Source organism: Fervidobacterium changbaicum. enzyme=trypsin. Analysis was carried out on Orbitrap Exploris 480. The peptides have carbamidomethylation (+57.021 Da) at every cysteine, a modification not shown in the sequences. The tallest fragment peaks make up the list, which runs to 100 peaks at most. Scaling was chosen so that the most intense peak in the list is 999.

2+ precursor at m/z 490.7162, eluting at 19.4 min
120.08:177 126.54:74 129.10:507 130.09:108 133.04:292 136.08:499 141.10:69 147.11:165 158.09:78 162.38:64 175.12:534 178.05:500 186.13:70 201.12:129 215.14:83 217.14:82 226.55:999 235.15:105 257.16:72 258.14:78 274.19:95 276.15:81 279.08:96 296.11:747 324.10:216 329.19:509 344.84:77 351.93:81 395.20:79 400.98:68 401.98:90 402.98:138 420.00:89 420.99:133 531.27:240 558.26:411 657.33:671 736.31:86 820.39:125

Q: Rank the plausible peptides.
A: CYVNDGPR
Chance of being right: 99%
Other candidates: none

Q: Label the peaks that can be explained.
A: 175.12 -> y1 | 329.19 -> y3 | 558.26 -> y5 | 657.33 -> y6 | 820.39 -> y7 | 324.10 -> b2 | 158.09 -> y1-NH3 | 133.04 -> a1 | 296.11 -> a2 | 136.08 -> immonium Y

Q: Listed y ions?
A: y1, y3, y5, y6 and y7.

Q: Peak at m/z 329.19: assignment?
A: m/z 329.19 is identified as y3, representing the last 3 residues (GPR), charge 1+.

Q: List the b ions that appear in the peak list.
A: b2.